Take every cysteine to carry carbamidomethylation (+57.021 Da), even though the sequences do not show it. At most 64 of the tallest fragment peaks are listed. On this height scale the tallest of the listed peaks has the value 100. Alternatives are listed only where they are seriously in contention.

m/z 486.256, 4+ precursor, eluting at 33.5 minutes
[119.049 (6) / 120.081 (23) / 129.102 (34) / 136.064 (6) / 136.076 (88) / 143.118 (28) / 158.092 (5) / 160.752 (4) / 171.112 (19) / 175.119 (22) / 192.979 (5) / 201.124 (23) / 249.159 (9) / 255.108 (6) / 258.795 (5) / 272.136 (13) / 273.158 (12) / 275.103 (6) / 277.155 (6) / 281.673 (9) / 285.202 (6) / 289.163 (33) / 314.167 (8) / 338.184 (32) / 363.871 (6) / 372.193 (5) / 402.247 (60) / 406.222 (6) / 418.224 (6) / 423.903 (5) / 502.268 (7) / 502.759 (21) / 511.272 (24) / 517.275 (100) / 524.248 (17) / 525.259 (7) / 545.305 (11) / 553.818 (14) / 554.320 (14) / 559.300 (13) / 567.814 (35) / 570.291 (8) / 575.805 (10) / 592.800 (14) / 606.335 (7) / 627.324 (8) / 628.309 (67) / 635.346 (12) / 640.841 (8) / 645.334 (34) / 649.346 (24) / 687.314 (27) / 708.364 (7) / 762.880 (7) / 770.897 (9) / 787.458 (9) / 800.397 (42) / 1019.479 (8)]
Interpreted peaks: y1 = 175.119, y2 = 289.163, y3 = 402.247, y4 = 517.275, y5 = 645.334, b2 2+ = 129.102, b9 2+ = 511.272, b10 2+ = 567.814, b11 2+ = 649.346, y1-NH3 = 158.092, y2-NH3 = 272.136, y5-H2O = 627.324, y5-NH3 = 628.309, y5-H2O 2+ = 314.167, y8-NH3 = 1019.479, b9-H2O 2+ = 502.268, b9-NH3 2+ = 502.759, b10-NH3 2+ = 559.300, int IY-CO = 249.159, int IY = 277.155, F immonium = 120.081, Y immonium = 136.076
Possible peptides:
- KKADFSTKDIYQDLNR, high, 99%
PTMs: none | Monoisotopic mass: 1940.9956 Da | Cleavages seen: 8 of 15 | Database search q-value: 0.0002 | Source protein: DNA mismatch repair protein Msh2 (MSH2, P43246) | Location: 228-243 | Protein's organism: Homo sapiens

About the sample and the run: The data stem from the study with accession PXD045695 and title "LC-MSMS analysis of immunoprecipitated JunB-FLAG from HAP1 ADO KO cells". The material is from Homo sapiens. The study asks whether N-terminal cysteine proteins are acetylated by NatA or oxidised by the oxygen-sensing enzyme ADO. Here, FLAG-tagged JunB was immunoprecipitated from ADO knockout HAP1 cells treated with control siRNA or siRNA against NAA10 or NAA20, with two biological replicates each. The JunB N-terminal acetylation status was then determined by LC-MS/MS. Recorded for this sample: strain: HAP1; material: cells; genotype: ADO knockout, transfected with JUNB-FLAG plasmid; health: chronic myelogenous leukemia derived cell line; treatment: non-targeting control siRNA; dose: 25 nM siRNA; medium: IMDM; extract: JUNB-FLAG immunoprecipitation (Flag-Trap), Arg-C digest. Mass spectrometer: Orbitrap Eclipse. Fragmentation method: HCD.